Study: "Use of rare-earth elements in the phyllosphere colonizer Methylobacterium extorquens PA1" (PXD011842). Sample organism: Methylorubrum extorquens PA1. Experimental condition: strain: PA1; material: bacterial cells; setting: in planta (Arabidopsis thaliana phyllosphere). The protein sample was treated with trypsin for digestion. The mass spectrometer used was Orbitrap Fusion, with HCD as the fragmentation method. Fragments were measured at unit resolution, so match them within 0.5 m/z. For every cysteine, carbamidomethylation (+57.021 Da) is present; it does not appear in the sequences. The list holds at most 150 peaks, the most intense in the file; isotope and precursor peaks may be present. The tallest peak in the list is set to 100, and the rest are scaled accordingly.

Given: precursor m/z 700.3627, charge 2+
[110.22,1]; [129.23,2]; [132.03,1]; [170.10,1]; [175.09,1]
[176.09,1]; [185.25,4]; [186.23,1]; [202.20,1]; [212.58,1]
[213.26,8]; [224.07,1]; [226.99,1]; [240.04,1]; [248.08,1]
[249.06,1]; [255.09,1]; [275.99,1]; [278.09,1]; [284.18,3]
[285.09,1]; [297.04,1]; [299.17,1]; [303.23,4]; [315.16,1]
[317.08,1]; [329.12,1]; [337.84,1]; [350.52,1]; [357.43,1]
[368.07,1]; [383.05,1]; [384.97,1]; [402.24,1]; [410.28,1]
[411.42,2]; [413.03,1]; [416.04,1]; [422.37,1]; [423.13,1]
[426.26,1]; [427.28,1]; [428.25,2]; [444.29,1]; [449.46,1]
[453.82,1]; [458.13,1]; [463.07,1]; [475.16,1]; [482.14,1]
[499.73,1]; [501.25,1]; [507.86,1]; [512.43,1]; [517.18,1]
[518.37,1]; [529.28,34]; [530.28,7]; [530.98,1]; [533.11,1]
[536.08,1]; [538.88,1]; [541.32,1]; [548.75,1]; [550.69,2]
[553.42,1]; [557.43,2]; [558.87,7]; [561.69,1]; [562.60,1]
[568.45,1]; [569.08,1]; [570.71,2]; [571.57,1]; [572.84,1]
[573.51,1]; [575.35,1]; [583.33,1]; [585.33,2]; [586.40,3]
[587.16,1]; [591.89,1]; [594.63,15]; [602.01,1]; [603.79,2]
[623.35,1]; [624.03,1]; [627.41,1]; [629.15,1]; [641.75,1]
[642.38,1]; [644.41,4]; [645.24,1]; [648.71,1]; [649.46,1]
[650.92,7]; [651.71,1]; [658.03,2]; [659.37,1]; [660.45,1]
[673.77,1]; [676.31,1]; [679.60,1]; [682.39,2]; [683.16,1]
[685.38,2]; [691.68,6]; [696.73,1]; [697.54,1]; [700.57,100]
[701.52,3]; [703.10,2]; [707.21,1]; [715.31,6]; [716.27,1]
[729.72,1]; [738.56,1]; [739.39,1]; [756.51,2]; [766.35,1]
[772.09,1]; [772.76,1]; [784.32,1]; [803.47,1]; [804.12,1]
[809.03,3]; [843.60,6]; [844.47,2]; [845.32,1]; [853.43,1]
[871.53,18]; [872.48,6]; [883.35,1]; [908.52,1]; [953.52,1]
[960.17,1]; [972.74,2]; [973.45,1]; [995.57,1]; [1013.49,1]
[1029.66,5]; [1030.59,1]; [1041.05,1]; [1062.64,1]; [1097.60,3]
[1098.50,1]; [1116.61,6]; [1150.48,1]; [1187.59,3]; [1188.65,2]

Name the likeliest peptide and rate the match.
VLASGEKADPEAGR, near certain

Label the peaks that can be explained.
175.09 -> y1, 303.23 -> y3, 529.28 -> y5, 644.41 -> y6, 715.31 -> y7, 843.60 -> y8, 1029.66 -> y10, 1116.61 -> y11, 558.87 -> y11 2+, 1187.59 -> y12, 594.63 -> y12 2+, 650.92 -> y13 2+, 213.26 -> b2, 284.18 -> b3, 428.25 -> b5, 557.43 -> b6, 685.38 -> b7, 756.51 -> b8, 871.53 -> b9, 1097.60 -> b11, 410.28 -> b5-H2O, 738.56 -> b8-H2O, 185.25 -> a2, 691.68 -> parent-H2O 2+, 530.28 -> y5 M+1, 645.24 -> y6 M+1, 716.27 -> y7 M+1, 844.47 -> y8 M+1, 872.48 -> b9 M+1, 1030.59 -> y10 M+1, 1098.50 -> b11 M+1, 1188.65 -> y12 M+1

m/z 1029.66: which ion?
The peak at m/z 1029.66 is assigned to y10, which represents the last 10 residues (GEKADPEAGR), charge 1+.

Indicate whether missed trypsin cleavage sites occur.
Count: 1. Location: after K7.